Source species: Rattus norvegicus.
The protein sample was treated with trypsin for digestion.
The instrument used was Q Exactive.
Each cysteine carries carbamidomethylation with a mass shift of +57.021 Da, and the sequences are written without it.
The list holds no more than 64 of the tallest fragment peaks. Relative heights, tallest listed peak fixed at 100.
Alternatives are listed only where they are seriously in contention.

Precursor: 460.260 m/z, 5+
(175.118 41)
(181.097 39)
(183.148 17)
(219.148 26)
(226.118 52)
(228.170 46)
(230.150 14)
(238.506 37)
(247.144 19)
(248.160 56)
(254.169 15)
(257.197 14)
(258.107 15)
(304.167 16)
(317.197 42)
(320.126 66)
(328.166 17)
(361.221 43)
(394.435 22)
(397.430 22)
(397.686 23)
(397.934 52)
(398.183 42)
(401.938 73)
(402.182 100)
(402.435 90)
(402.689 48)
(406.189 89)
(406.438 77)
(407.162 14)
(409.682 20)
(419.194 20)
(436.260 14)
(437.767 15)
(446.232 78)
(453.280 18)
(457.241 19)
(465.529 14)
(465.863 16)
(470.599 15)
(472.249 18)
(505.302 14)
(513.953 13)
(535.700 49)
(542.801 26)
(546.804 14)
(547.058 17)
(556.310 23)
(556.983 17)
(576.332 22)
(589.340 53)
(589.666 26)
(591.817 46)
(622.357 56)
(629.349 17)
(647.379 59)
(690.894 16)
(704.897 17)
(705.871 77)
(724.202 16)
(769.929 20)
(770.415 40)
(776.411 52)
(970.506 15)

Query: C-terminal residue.
Lysine (K).

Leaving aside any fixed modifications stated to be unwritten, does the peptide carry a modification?
Negative.

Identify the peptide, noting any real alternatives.
IGDFVVKKPMVLGHEAAGTVTK (0.99)

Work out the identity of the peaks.
705.871 y14(2+) | 320.126 internal-GDF | 647.379 y7 | 248.160 y2 | 622.357 y18(3+) | 589.340 y17(3+) | 776.411 y8 | 591.817 y12(2+) | 556.310 y16(3+) | 576.332 y6 | 769.929 y15(2+) | 419.194 internal-GDFV | 457.241 y9(2+) | 328.166 internal-PMV | 629.349 y7-18 | 970.506 y10 | 230.150 y2-18 | 505.302 y5

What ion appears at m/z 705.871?
What appears at m/z 705.871 is y14(2+), namely the last 14 residues (PMVLGHEAAGTVTK), charge 2+.